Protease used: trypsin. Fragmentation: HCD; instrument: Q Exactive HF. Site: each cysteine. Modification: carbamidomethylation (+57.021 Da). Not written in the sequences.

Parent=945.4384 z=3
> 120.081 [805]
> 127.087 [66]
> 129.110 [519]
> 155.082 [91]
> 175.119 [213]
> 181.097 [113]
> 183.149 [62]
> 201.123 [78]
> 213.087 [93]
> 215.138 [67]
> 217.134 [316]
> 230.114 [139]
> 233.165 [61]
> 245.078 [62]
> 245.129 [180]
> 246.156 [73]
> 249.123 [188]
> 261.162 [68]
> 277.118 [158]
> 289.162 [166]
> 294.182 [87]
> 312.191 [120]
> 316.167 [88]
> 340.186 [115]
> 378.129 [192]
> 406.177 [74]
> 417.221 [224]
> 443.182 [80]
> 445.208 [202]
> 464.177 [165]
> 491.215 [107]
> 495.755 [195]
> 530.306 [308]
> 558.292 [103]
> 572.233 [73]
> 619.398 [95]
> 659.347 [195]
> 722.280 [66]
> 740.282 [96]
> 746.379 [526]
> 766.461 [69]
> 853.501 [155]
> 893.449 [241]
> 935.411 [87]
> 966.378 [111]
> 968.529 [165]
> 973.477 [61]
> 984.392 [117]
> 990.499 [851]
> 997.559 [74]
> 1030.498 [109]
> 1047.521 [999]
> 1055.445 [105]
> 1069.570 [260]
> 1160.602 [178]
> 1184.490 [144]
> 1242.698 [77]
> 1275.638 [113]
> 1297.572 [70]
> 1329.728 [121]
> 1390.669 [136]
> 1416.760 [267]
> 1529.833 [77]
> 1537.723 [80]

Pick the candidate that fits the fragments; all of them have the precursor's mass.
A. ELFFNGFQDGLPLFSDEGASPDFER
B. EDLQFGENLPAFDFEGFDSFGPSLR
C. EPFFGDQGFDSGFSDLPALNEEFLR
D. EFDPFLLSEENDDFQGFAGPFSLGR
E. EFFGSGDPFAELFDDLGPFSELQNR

E, i.e. EFFGSGDPFAELFDDLGPFSELQNR.

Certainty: 0.99
Assigned peaks: 120.08: Imm-F, 127.09: int GP-CO, 155.08: int GP, 175.12: y1, 213.09: int DP, 217.13: int PF-CO, 233.17: int LF-CO, 245.13: int PF, 249.12: a2, 261.16: int LF, 277.12: b2, 289.16: y2, 316.17: int PFA, 378.13: int FDD, 406.18: b3-H2O, 417.22: y3, 445.21: int PFAE, 491.22: int LFDD, 495.76: y8²⁺, 530.31: y4, 558.29: int PFAEL, 659.35: y5, 722.28: b7-H2O, 740.28: b7, 746.38: y6, 893.45: y7, 973.48: y8-NH3, 990.50: y8, 1030.50: y9-NH3, 1047.52: y9, 1055.45: b10, 1160.60: y10, 1184.49: b11, 1275.64: y11, 1297.57: b12, 1390.67: y12, 1537.72: y13